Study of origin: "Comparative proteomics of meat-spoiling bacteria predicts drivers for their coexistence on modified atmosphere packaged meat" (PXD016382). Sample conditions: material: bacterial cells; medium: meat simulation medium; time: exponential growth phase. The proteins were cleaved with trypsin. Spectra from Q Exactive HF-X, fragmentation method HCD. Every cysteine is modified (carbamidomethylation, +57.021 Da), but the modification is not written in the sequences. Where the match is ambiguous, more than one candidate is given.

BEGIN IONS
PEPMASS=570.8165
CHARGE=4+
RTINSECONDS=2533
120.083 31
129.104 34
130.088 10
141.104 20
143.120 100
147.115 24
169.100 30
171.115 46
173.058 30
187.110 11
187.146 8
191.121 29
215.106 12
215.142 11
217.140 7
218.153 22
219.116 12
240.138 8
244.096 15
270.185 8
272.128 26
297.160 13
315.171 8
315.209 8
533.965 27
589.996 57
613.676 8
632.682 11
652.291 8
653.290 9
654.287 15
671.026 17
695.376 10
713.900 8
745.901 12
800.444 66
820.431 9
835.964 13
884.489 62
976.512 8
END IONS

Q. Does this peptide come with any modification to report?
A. None to report.

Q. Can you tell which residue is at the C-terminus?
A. Lysine [K].

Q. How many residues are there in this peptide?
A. Residues: 23.

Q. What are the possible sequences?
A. GLVDGAPAPIKEGVSKDDAEALK, 0.99

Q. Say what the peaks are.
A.
129.104: y1-H2O
130.088: y1-NH3
141.104: internal AP-CO
143.120: a2
147.115: y1
169.100: internal AP
171.115: b2
173.058: internal DG
187.110: internal VS
215.106: internal VD
240.138: internal APA
244.096: internal DGA
270.185: b3
272.128: internal VDG
297.160: y8^3
315.171: internal KEG
315.209: internal VSK
533.965: y15^3
589.996: y17^3
613.676: y18^3
632.682: y19^3
671.026: y20^3
695.376: y13^2
800.444: y15^2
835.964: y16^2
884.489: y17^2
976.512: y9

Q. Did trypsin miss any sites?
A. missed=2; after K11 and K16.

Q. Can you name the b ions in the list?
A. b2 and b3.

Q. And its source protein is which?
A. Large ribosomal subunit protein bL12 (rplL, A0AAW9K7U4, Carnobacterium maltaromaticum), residues 86 to 108.

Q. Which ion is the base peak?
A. The peak at m/z 143.120 is a2: the first 2 residues (GL), charge 1+, minus CO.